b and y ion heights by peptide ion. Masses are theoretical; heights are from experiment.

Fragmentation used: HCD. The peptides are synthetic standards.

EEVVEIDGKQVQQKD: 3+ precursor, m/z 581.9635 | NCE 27
m=134.045;h=72 y1
m=259.092;h=1715 b2
m=262.140;h=617 y2
m=309.166;h=47 y5++
m=358.161;h=597 b3
m=390.198;h=359 y3
m=437.243;h=42 y7++
m=457.229;h=335 b4
m=465.754;h=1351 y8++
m=500.253;h=130 b9++
m=518.257;h=433 y4
m=523.267;h=2744 y9++
m=564.283;h=86 b10++
m=579.809;h=4839 y10++
m=586.272;h=56 b5
m=617.325;h=291 y5
m=644.331;h=10000 y11++
m=693.865;h=6782 y12++
m=699.356;h=68 b6
m=743.399;h=2944 y13++
m=745.384;h=294 y6
m=807.920;h=267 y14++
m=873.479;h=53 y7
m=930.500;h=261 y8
m=1045.527;h=336 y9
m=1158.611;h=115 y10
m=1287.654;h=62 y11

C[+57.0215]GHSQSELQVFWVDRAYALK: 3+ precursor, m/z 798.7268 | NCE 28
m=147.113;h=5568 y1
m=260.197;h=2837 y2
m=331.234;h=1654 y3
m=355.118;h=5269 b3
m=361.221;h=3217 y6++
m=393.645;h=861 b7++
m=442.150;h=1679 b4
m=514.217;h=4225 b9++
m=561.309;h=710 y9++
m=563.751;h=1947 b10++
m=570.209;h=819 b5
m=634.843;h=2010 y10++
m=684.377;h=746 y11++
m=748.406;h=629 y12++
m=786.284;h=1084 b7
m=804.948;h=1583 y13++
m=836.462;h=583 y7
m=899.368;h=1763 b8
m=912.986;h=3535 y15++
m=915.423;h=1824 b15++
m=935.531;h=2438 y8
m=950.942;h=1769 b16++
m=977.015;h=2790 y16++
m=1020.531;h=10000 y17++
m=1027.426;h=2875 b9
m=1032.473;h=2117 b17++
m=1067.992;h=5387 b18++
m=1121.610;h=4422 y9
m=1124.534;h=2900 b19++
m=1126.495;h=1910 b10
m=1268.679;h=3143 y10
m=1273.563;h=778 b11

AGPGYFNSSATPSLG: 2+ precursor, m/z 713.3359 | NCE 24
m=189.123;h=2120 y2
m=226.119;h=321 b3
m=373.208;h=10000 y4
m=446.203;h=1307 b5
m=474.256;h=1929 y5
m=593.272;h=723 b6
m=707.315;h=504 b7
m=952.416;h=1085 b10
m=1053.464;h=3848 b11
m=1237.548;h=1378 b13

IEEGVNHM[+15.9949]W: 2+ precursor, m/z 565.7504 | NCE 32
m=205.097;h=2834 y1
m=243.134;h=10000 b2
m=352.133;h=1312 y2
m=372.177;h=670 b3
m=390.188;h=267 b7++
m=429.198;h=399 b4
m=489.191;h=3345 y3
m=603.234;h=3674 y4
m=702.303;h=944 y5
m=759.324;h=4336 y6
m=888.367;h=5913 y7
m=1017.409;h=3894 y8

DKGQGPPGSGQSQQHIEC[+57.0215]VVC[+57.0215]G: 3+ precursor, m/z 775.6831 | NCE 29
m=236.070;h=10000 y2
m=244.129;h=277 b2
m=335.138;h=873 y3
m=429.209;h=485 b4
m=486.231;h=472 b5
m=505.239;h=168 b11++
m=583.283;h=292 b6
m=737.358;h=283 b8
m=745.343;h=1425 b15++
m=801.885;h=994 b16++
m=824.390;h=313 b9
m=866.406;h=2307 b17++
m=946.421;h=4043 b18++
m=995.955;h=3772 b19++
m=1009.470;h=300 b11
m=1045.490;h=2258 b20++

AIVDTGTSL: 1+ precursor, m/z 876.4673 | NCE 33
m=132.102;h=194 y1
m=185.128;h=10000 b2
m=219.134;h=2678 y2
m=284.197;h=2405 b3
m=320.182;h=1089 y3
m=377.203;h=351 y4
m=399.224;h=2617 b4
m=478.251;h=1323 y5
m=500.271;h=2059 b5
m=593.278;h=477 y6
m=658.341;h=635 b7
m=692.346;h=377 y7
m=745.373;h=180 b8

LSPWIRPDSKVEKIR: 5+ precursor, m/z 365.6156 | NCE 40
m=175.119;h=8325 y1
m=201.123;h=1981 b2
m=273.174;h=389 y4++
m=287.184;h=371 y7+++
m=288.203;h=4341 y2
m=322.708;h=570 y5++
m=386.756;h=536 y6++
m=394.221;h=232 b10+++
m=416.298;h=6626 y3
m=430.272;h=718 y7++
m=536.311;h=520 y9++
m=545.341;h=10000 y4
m=614.362;h=408 y10++
m=644.409;h=6191 y5
m=670.904;h=1289 y11++
m=763.944;h=473 y12++
m=859.536;h=971 y7
m=974.563;h=239 y8
m=1071.616;h=718 y9

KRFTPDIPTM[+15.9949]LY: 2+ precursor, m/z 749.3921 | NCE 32
m=182.081;h=695 y1
m=295.165;h=1444 y2
m=429.745;h=1316 b7++
m=442.201;h=926 y3
m=478.272;h=590 b8++
m=528.795;h=1759 b9++
m=533.319;h=625 b4
m=602.313;h=4041 b10++
m=640.301;h=2939 y5
m=658.855;h=1031 b11++
m=745.399;h=10000 b6
m=858.483;h=8350 b7
m=1056.584;h=989 b9
m=1203.619;h=1061 b10

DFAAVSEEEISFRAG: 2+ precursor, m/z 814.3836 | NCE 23
m=263.103;h=2620 b2
m=303.178;h=2230 y3
m=334.140;h=5879 b3
m=405.177;h=9004 b4
m=450.246;h=1758 y4
m=504.245;h=4768 b5
m=519.249;h=129 y9++
m=537.278;h=4937 y5
m=591.277;h=804 b6
m=612.299;h=356 y11++
m=647.817;h=233 y12++
m=650.362;h=1746 y6
m=683.336;h=367 y13++
m=720.320;h=609 b7
m=741.349;h=961 b13++
m=776.868;h=616 b14++
m=779.405;h=1310 y7
m=849.362;h=560 b8
m=908.447;h=2036 y8
m=1037.490;h=1874 y9
m=1091.489;h=737 b10
m=1124.522;h=10000 y10
m=1178.521;h=322 b11
m=1223.590;h=3074 y11
m=1294.627;h=1409 y12
m=1365.664;h=468 y13

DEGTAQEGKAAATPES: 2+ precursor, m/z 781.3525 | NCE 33
m=106.050;h=65 y1
m=235.092;h=635 y2
m=245.077;h=1587 b2
m=302.098;h=898 b3
m=332.145;h=10000 y3
m=403.146;h=828 b4
m=433.193;h=1090 y4
m=458.704;h=41 b9++
m=474.183;h=377 b5
m=494.223;h=118 b10++
m=504.230;h=31 y5
m=529.741;h=58 b11++
m=575.267;h=44 y6
m=602.242;h=281 b6
m=615.784;h=46 b13++
m=646.304;h=54 y7
m=664.310;h=30 b14++
m=731.284;h=412 b7
m=774.399;h=57 y8
m=788.306;h=131 b8
m=831.421;h=315 y9
m=916.401;h=95 b9
m=960.463;h=237 y10
m=987.438;h=415 b10
m=1058.475;h=374 b11
m=1088.522;h=193 y11
m=1129.512;h=295 b12
m=1159.559;h=228 y12
m=1230.560;h=451 b13
m=1317.628;h=27 y14

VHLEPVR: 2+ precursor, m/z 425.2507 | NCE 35
m=175.119;h=2603 y1
m=237.135;h=6206 b2
m=240.134;h=7 b4++
m=274.187;h=117 y2
m=288.661;h=12 b5++
m=307.187;h=7 y5++
m=350.219;h=995 b3
m=371.240;h=5381 y3
m=375.716;h=7314 y6++
m=479.261;h=175 b4
m=500.283;h=3560 y4
m=576.314;h=193 b5
m=613.367;h=10000 y5
m=675.382;h=8 b6
m=750.426;h=480 y6

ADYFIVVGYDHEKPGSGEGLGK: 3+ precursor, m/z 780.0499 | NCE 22
m=147.113;h=150 y1
m=204.134;h=287 y2
m=350.135;h=352 b3
m=374.240;h=264 y4
m=401.209;h=652 y9++
m=465.256;h=326 y10++
m=497.203;h=512 b4
m=529.777;h=155 y11++
m=598.307;h=746 y12++
m=610.287;h=2157 b5
m=655.820;h=631 y13++
m=704.357;h=82 y8
m=705.322;h=189 b12++
m=709.356;h=2183 b6
m=737.352;h=1625 y14++
m=765.863;h=10000 y15++
m=769.370;h=969 b13++
m=801.410;h=2269 y9
m=808.424;h=1324 b7
m=815.397;h=8779 y16++
m=864.931;h=7881 y17++
m=865.445;h=6963 b8
m=918.434;h=142 b17++
m=982.955;h=120 b18++
m=1028.509;h=151 b9
m=1068.008;h=157 b20++
m=1096.518;h=135 b21++
m=1195.607;h=116 y12